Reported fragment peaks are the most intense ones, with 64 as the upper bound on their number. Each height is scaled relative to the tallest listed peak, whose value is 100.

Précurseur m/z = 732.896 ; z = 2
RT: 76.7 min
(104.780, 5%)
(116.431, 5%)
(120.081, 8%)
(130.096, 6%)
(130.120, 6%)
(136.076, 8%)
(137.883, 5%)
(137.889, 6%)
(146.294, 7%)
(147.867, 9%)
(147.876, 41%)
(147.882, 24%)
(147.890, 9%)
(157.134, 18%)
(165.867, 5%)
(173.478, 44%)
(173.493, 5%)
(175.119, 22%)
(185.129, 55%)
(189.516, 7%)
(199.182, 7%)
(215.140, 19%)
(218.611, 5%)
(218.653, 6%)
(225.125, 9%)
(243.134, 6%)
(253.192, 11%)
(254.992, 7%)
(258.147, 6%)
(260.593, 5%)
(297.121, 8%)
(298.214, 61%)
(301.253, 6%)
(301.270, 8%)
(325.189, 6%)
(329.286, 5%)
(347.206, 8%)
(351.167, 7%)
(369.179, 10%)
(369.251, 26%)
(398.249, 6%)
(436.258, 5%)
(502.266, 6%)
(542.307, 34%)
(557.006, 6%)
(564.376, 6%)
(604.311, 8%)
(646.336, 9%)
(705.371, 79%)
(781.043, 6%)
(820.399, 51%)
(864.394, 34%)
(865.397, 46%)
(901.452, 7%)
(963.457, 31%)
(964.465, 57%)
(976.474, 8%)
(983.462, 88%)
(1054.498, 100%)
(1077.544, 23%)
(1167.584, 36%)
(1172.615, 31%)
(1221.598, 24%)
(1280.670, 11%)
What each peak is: 175.119 y1; 542.307 y5; 705.371 y6; 820.399 y7; 983.462 y8; 1054.498 y9; 1167.584 y10; 1280.670 y11; 185.129 b2; 298.214 b3; 157.134 a2; 369.251 ALLA internal; 136.076 Y immonium
Candidate sequences: {"LALLAYDYPGNVR": "99%"}
Mods: none
Molecular formula: C68H105N17O19
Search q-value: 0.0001
Protein match: Sigma-54 dependent transcriptional regulator/response regulator (DVU_0118, Q72FU5)
Protein's organism: Nitratidesulfovibrio vulgaris
Precursor neutral mass: 1463.777 Da
Likely co-fragmented peptide: ELGSIVMEAADATR (2+), giving 243.134 b2; 347.206 y3; 604.311 y6; 864.394 y8; 963.457 y9

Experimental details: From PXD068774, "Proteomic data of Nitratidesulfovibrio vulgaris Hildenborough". Biological source: Nitratidesulfovibrio vulgaris str. Hildenborough. Cell pellets freeze-thaw lysed, deoxycholate, DTT/IAA, in-solution trypsin digestion, BSA spike, C18 ziptip desalting; nanoLC C18 120-min gradient, Orbitrap Fusion positive mode, CID MS2 in ion trap, label-free. Sample conditions: strain: Hildenborough DSM 644; material: whole cell pellet; treatment: no sulfamethoxazole; dose: 0 µM; medium: hydrogen, acetate, sulfate; time: day 31, late stationary phase; extract: tryptic digest of crude extract. Protease for the digest: trypsin. Setup: Orbitrap Fusion, HCD.